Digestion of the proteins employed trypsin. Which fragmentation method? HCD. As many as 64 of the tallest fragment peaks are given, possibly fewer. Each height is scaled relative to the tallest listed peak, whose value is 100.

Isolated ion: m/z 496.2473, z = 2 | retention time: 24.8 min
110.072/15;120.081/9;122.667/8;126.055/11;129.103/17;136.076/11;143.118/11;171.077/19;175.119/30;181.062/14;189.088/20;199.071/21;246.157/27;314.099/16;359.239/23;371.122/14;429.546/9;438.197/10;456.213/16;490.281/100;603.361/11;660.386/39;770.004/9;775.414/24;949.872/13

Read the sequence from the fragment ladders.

Neutral precursor mass: 990.480 Da, from m/z 496.2473 at charge 2+.

y series, read from the C-terminus, beginning at water plus a proton (19.018):
y1 175.119: +156.101 = R
y2 246.157: +71.038 = A
y3 359.239: +113.082 = L/I
y4 490.281: +131.042 = M
y5 603.361: +113.080 = L/I
y6 660.386: +57.025 = G
y7 775.414: +115.028 = D
Delta (MH+ - last y): 216.07 = a gap, perhaps D + T, or E + S

So far the sequence reads <216.07>DGLMLAR, with masses in place of the unread parts. Leu and Ile weigh the same, so both are written L.

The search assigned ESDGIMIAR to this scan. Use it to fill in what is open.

The gap of 216.07 is ES, calculated 216.075.
The whole peptide comes to 990.480 Da, against 990.480 measured.

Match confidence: firm, 99%
What each peak is: 490.281 = y4; 660.386 = y6; 175.119 = y1; 246.157 = y2; 775.414 = y7; 359.239 = y3; 199.071 = b2-H2O; 189.088 = a2; 314.099 = b3-H2O; 371.122 = b4-H2O; 603.361 = y5